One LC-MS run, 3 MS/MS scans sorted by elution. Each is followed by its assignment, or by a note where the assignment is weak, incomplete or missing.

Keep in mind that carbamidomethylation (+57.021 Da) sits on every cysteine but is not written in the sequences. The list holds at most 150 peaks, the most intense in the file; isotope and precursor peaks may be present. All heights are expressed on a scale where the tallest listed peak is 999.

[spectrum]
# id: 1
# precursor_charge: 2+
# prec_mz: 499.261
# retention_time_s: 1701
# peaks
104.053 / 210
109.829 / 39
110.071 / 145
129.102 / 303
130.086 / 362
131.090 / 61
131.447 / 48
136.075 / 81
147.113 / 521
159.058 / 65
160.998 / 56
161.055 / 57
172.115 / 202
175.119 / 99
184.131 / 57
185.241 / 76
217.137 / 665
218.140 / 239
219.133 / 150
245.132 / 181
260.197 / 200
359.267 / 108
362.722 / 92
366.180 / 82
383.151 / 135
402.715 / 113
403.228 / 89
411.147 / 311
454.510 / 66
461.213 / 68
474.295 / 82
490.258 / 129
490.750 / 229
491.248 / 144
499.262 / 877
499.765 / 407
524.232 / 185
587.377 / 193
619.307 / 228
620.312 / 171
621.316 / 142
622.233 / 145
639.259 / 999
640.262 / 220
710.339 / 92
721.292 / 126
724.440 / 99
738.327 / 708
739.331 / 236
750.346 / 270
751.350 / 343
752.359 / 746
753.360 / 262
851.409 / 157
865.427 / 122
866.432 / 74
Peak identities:
| m/z | ion |
|---|---|
| 104.053 | M immonium |
| 110.071 | H immonium |
| 129.102 | y1-H2O |
| 130.086 | y1-NH3 |
| 131.090 | y1-NH3 13C |
| 147.113 | y1 |
| 260.197 | y2 |
| 359.267 | y3 |
| 362.722 | y6(2+) |
| 366.180 | int. HID |
| 383.151 | a3 |
| 411.147 | b3 |
| 474.295 | y4 |
| 490.258 | precursor-H2O(2+) |
| 490.750 | precursor-NH3(2+) |
| 491.248 | precursor-NH3(2+) 13C |
| 499.262 | precursor(2+) |
| 499.765 | precursor(2+) 13C |
| 524.232 | b4 |
| 587.377 | y5 |
| 622.233 | b5-NH3 |
| 639.259 | b5 |
| 640.262 | b5 13C |
| 721.292 | b6-NH3 |
| 724.440 | y6 |
| 738.327 | b6 |
| 739.331 | b6 13C |
| 851.409 | b7 |
Plausible peptides:
- [+27.9949]-MNHIDVIK [85%]
- other [15%]
Mods: formylation on the N-terminus | Calculated mass: 996.5063 Da | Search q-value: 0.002 | Precursor neutral mass: 996.507 Da

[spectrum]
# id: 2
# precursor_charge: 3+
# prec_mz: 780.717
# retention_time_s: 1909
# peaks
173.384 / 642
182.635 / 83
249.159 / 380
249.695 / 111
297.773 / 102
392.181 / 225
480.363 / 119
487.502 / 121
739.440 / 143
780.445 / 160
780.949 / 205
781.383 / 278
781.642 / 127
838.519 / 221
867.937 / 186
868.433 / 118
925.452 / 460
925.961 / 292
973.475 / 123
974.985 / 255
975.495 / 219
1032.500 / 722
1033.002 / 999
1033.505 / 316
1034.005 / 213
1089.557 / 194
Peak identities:
| m/z | ion |
|---|---|
| 249.159 | a2 |
| 392.181 | b3 |
| 838.519 | y8 |
| 867.937 | y16(2+) |
| 868.433 | y16(2+) 13C |
| 925.452 | y17(2+) |
| 925.961 | y17(2+) 13C |
| 974.985 | y18(2+) |
| 975.495 | y18(2+) 13C |
| 1032.500 | y19(2+) |
| 1033.002 | y19(2+) 13C |
| 1033.505 | y19(2+) 13C2 |
| 1034.005 | y19(2+) 13C3 |
Plausible peptides:
- YLDVDDTEDEHAVVARPPVVT [90%]
Mods: none | Calculated mass: 2339.1281 Da | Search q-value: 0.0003 | Precursor neutral mass: 2339.129 Da | Cleavage: one end was not made by the enzyme

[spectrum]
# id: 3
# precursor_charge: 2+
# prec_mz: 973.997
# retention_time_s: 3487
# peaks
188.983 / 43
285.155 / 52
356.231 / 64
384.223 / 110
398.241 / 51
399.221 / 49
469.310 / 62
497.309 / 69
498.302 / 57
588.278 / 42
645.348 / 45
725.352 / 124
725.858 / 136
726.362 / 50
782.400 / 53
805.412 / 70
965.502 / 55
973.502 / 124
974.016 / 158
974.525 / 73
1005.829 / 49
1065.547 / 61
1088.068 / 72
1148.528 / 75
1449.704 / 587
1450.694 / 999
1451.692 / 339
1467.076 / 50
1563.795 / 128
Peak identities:
| m/z | ion |
|---|---|
| 285.155 | b3 |
| 356.231 | a4 |
| 384.223 | b4 |
| 398.241 | int. ANVL |
| 497.309 | b5 |
| 725.858 | y14(2+) |
| 726.362 | y14(2+) 13C |
| 782.400 | y15(2+) |
| 965.502 | y9 |
| 1148.528 | y11-NH3 |
| 1450.694 | y14 |
| 1451.692 | y14 13C |
| 1563.795 | y15 |
Plausible peptides:
- VANVLPGMEAAFVDIGTN[+0.9840]K [50%]
- other [50%]
Precursor neutral mass: 1945.979 Da

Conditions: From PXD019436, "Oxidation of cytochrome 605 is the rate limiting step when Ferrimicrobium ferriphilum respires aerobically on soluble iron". The sample analysed here came from Ferrimicrobium acidiphilum DSM 19497. Experimental condition: strain: DSM 19497; material: cells. Proteins were cut into peptides with trypsin. The mass spectrometer used was Orbitrap Fusion, with HCD as the fragmentation method.